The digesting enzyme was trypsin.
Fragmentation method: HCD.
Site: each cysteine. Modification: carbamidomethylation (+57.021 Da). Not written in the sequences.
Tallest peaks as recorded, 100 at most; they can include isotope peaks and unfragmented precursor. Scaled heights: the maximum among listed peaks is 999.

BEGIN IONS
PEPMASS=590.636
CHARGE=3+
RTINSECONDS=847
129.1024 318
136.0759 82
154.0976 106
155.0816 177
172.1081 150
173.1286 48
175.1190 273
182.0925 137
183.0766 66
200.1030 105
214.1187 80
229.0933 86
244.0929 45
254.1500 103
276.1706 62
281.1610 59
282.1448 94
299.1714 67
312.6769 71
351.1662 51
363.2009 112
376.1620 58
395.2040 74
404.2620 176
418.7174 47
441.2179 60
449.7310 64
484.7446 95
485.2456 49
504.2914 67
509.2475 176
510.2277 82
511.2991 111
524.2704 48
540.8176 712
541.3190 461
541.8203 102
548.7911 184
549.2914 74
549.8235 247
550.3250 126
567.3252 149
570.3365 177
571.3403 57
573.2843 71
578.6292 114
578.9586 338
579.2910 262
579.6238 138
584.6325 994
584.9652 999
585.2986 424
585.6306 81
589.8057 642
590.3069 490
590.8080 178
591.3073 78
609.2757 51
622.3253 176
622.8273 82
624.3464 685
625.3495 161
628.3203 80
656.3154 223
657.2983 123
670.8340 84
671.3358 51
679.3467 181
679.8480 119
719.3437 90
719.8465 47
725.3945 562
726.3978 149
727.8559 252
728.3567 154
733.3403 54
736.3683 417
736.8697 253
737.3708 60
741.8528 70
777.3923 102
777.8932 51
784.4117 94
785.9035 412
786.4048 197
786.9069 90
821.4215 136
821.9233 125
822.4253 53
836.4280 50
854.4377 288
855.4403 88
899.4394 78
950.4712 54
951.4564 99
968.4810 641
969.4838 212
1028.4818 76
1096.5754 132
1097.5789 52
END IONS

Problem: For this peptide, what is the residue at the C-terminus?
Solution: R, that is, arginine.

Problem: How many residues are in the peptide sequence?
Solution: Length: 15 residues.

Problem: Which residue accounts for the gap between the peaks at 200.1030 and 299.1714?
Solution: The gap is 99.0684, which matches valine (V), residue mass 99.0684.

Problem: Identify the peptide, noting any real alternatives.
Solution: QAVNNFKNETGYTKR
Confidence: 0.99
Runners-up: none

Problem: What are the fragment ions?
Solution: 136.0759 = immonium Y, 172.1081 = a2, 175.1190 = y1, 182.0925 = b2-H2O, 183.0766 = b2-NH3, 200.1030 = b2, 214.1187 = internal VN, 229.0933 = internal NN, 244.0929 = internal NE, 276.1706 = internal FK, 281.1610 = b3-H2O, 282.1448 = b3-NH3, 299.1714 = b3, 312.6769 = y5++, 363.2009 = y6++, 376.1620 = internal NNF, 395.2040 = b4-H2O, 404.2620 = y3, 418.7174 = y7-H2O++, 449.7310 = b8-H2O++, 484.7446 = y8++, 485.2456 = y8++ isotope, 509.2475 = b5-H2O, 510.2277 = b5-NH3, 524.2704 = y13+++, 548.7911 = y9++, 549.2914 = y9++ isotope, 567.3252 = y4, 584.6325 = prec-H2O+++, 584.9652 = prec-H2O+++ isotope, 585.2986 = prec-H2O+++ 2nd isotope, 585.6306 = prec-H2O+++ 3rd isotope, 622.3253 = y10++, 622.8273 = y10++ isotope, 624.3464 = y5, 625.3495 = y5 isotope, 656.3154 = b6-H2O, 657.2983 = b6-NH3, 670.8340 = y11-NH3++, 671.3358 = y11-NH3++ isotope, 679.3467 = y11++, 679.8480 = y11++ isotope, 725.3945 = y6, 726.3978 = y6 isotope, 727.8559 = y12-NH3++, 728.3567 = y12-NH3++ isotope, 736.3683 = y12++, 736.8697 = y12++ isotope, 737.3708 = y12++ 2nd isotope, 777.3923 = y13-NH3++, 777.8932 = y13-NH3++ isotope, 784.4117 = b7-H2O, 785.9035 = y13++, 786.4048 = y13++ isotope, 786.9069 = y13++ 2nd isotope, 821.4215 = y14++, 821.9233 = y14++ isotope, 822.4253 = y14++ 2nd isotope, 836.4280 = y7-H2O, 854.4377 = y7, 855.4403 = y7 isotope, 899.4394 = b8-NH3, 950.4712 = y8-H2O, 951.4564 = y8-NH3, 968.4810 = y8, 969.4838 = y8 isotope, 1028.4818 = b9-NH3, 1096.5754 = y9, 1097.5789 = y9 isotope